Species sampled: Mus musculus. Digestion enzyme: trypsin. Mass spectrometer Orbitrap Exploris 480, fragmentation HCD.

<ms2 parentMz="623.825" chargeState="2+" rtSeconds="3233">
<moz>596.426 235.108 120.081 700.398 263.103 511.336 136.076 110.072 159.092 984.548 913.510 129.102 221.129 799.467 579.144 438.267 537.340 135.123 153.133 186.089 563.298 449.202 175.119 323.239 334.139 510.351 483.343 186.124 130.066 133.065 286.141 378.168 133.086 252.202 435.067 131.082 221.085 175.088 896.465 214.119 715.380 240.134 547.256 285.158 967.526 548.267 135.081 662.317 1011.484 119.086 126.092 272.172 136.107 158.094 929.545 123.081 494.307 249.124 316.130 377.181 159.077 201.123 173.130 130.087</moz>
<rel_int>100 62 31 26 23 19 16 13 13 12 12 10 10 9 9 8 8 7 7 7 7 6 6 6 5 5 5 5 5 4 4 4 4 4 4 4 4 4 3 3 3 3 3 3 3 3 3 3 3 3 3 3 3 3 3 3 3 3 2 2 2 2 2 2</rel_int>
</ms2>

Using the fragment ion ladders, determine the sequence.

Since the precursor at m/z 623.825 has charge 2+, its neutral mass is 1245.635 Da.

y ions read from the C-terminal end; the starting point is water plus a proton (19.018):
y1 153.133: +134.115 = K(+6.02)
y2 252.202: +99.069 = V
y3 323.239: +71.037 = A
y4 438.267: +115.028 = D
y5 537.340: +99.073 = V
y6 700.398: +163.058 = Y
y7 799.467: +99.069 = V
y8 913.510: +114.043 = N
y9 984.548: +71.038 = A
Delta mass, final y ion to intact peptide (MH+): 262.09 = possibly D + F, or M + M

b ladder from the N-terminus, baseline proton = 1.007:
b2 263.103: +262.096 = possibly D + F, or M + M
b3 334.139: +71.036 = A
b5 547.256: +213.117 = possibly G + R, or N + V

Combined: {262.096}ANVYVDAVK[Label:13C(6)]. These steps give only the mass of each gap.

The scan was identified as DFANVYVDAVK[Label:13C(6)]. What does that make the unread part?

- DF: calculated 262.095, observed 262.096
Whole peptide: calculated 1245.634 Da, measured 1245.635.

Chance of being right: 99%
Matched peaks: 120.08 is F immonium, 135.12 is y1-18, 136.08 is Y immonium, 136.11 is y1-17, 153.13 is y1, 158.09 is internal AN-28, 186.09 is internal AN, 186.12 is internal NV-28, 214.12 is internal NV, 235.11 is a2, 252.20 is y2, 263.10 is b2, 285.16 is internal ANV, 286.14 is internal VDA, 316.13 is b3-18, 323.24 is y3, 334.14 is b3, 377.18 is internal NVY, 378.17 is internal YVD, 438.27 is y4, 449.20 is internal YVDA, 537.34 is y5, 547.26 is b5, 700.40 is y6, 799.47 is y7, 913.51 is y8, 967.53 is y9-17, 984.55 is y9